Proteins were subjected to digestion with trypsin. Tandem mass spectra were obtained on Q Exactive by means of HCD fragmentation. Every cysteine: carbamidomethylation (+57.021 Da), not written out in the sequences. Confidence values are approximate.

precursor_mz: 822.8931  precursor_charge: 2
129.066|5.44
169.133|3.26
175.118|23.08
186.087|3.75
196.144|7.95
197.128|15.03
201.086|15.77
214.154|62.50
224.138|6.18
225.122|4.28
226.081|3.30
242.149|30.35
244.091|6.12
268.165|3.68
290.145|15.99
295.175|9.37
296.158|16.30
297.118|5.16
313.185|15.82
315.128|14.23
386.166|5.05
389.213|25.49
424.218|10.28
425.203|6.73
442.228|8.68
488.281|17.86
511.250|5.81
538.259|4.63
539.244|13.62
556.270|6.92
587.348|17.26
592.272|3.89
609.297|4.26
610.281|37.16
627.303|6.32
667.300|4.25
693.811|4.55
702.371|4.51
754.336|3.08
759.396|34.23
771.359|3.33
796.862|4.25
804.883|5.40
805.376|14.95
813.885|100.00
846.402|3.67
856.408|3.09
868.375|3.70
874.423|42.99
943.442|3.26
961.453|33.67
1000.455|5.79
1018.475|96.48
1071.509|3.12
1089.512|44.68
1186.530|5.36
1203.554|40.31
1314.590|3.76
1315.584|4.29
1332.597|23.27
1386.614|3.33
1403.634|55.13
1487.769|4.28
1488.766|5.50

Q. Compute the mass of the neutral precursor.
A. Take the m/z, subtract 1.00728, multiply what remains by 2, and you get 1643.772 Da.

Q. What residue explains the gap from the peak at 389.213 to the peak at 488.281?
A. The gap is 99.068, which matches valine (V), residue mass 99.068.

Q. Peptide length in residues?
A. It has 16 residues.

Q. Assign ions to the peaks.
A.
  129.066 internal-AG
  175.118 y1
  186.087 internal-NA
  201.086 internal-AE
  214.154 a2
  224.138 b2-H2O
  225.122 b2-NH3
  226.081 internal-EN-H2O
  242.149 b2
  244.091 internal-EN
  290.145 y2
  295.175 b3-H2O
  296.158 b3-NH3
  297.118 internal-AEN-H2O
  313.185 b3
  315.128 internal-AEN
  386.166 internal-AENA
  389.213 y3
  424.218 b4-H2O
  425.203 b4-NH3
  442.228 b4
  488.281 y4
  538.259 b5-H2O
  539.244 b5-NH3
  556.270 b5
  587.348 y5
  609.297 b6-H2O
  610.281 b6-NH3
  627.303 b6
  667.300 b7-NH3
  693.811 y14-NH3^2+
  702.371 y6
  754.336 b8-NH3
  759.396 y7
  771.359 b8
  813.885 precursor-H2O^2+
  856.408 y8-H2O
  868.375 b9-H2O
  874.423 y8
  943.442 y9-H2O
  961.453 y9
  1018.475 y10
  1071.509 y11-H2O
  1089.512 y11
  1186.530 y12-NH3
  1203.554 y12
  1314.590 y13-H2O
  1315.584 y13-H2O isotope
  1332.597 y13
  1386.614 y14-NH3
  1403.634 y14

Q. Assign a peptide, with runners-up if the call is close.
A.
1) QIAENAGSN[Deamidated]GDVVVDR (prob. 0.99)

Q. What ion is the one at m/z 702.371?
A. The m/z 702.371 peak is y6, meaning the last 6 residues (DVVVDR), charge 1+.

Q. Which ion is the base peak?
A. The peak at m/z 813.885 is precursor-H2O^2+: the whole peptide after loss of water.

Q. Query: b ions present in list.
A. b2, b3, b4, b5, b6 and b8.